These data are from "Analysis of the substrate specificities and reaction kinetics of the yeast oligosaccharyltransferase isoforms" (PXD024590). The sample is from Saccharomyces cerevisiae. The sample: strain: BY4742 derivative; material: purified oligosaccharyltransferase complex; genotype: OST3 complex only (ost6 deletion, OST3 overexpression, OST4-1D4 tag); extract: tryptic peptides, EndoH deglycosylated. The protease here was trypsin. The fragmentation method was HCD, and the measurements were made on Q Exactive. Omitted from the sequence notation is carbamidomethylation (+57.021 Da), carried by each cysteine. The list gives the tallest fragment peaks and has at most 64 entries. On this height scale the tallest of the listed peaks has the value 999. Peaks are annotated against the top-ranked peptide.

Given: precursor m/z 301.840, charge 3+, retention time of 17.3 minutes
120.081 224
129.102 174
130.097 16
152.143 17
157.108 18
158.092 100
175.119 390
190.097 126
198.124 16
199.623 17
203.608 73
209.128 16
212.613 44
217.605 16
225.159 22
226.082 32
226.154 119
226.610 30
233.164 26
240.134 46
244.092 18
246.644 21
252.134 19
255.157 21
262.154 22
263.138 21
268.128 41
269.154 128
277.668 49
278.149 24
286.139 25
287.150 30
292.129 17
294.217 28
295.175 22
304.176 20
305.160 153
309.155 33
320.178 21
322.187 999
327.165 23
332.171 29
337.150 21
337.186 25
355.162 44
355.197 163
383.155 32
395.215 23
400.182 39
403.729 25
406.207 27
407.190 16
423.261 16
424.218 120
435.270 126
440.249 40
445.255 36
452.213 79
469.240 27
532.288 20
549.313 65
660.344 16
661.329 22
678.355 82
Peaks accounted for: {"y(1)": 175.119, "y(2)": 322.187, "y(3)": 435.270, "y(4)": 549.313, "y(5)": 678.355, "y(6)++": 403.729, "b(2)": 226.154, "b(3)": 355.197, "b(4)": 469.240, "y(1)-H2O": 157.108, "y(1)-NH3": 158.092, "y(2)-H2O": 304.176, "y(2)-NH3": 305.160, "y(4)-NH3": 532.288, "y(5)-H2O": 660.344, "y(5)-NH3": 661.329, "y(6)-NH3++": 395.215, "b(2)-NH3": 209.128, "b(3)-H2O": 337.186, "b(4)-NH3": 452.213, "b(4)-NH3++": 226.610, "internal EN-H2O": 226.082, "internal EN": 244.092, "imm. F": 120.081}
Call: PKENLFR [99%]
Molecular formula: C41H66N12O11
Calculated monoisotopic mass: 902.4974 Da
Explained intensity: 64%
Protein: Dolichyl-diphosphooligosaccharide--protein glycosyltransferase subunit SWP1 (SWP1, Q02795)
Residues: 146-152
Organism: Saccharomyces cerevisiae
Residues whose order the peaks leave open: none